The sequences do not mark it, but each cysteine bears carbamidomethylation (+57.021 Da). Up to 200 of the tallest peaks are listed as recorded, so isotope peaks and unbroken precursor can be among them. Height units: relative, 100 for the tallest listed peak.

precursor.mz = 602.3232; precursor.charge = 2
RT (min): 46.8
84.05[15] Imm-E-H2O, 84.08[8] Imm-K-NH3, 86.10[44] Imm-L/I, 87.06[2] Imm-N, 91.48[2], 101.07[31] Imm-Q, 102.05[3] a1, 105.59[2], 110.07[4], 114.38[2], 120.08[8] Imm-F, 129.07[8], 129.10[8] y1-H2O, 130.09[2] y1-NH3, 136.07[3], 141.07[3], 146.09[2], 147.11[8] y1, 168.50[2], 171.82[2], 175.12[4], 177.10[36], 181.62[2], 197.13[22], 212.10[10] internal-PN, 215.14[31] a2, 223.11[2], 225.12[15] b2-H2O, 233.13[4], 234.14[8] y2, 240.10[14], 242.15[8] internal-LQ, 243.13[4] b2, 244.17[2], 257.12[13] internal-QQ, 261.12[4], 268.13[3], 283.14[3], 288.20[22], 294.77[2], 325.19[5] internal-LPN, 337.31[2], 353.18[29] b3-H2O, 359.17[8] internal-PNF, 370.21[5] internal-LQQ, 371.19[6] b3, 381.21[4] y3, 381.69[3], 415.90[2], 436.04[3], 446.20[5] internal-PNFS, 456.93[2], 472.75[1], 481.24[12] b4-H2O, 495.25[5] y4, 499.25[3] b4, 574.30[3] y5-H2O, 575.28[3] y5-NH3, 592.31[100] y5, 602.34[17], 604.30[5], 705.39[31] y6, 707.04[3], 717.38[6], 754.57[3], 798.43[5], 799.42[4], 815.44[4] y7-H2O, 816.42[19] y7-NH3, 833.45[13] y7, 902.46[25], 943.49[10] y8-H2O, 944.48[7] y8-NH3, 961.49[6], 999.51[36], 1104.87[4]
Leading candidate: ELQQLPNFSK [99%]
Bonds covered: 8 of 9; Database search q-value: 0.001; Order taken from the database: E1-L2

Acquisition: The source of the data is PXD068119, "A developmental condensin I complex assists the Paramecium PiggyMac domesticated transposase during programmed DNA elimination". The specimen is from Paramecium tetraurelia. The digesting enzyme was trypsin. Instrument used: timsTOF Pro 2.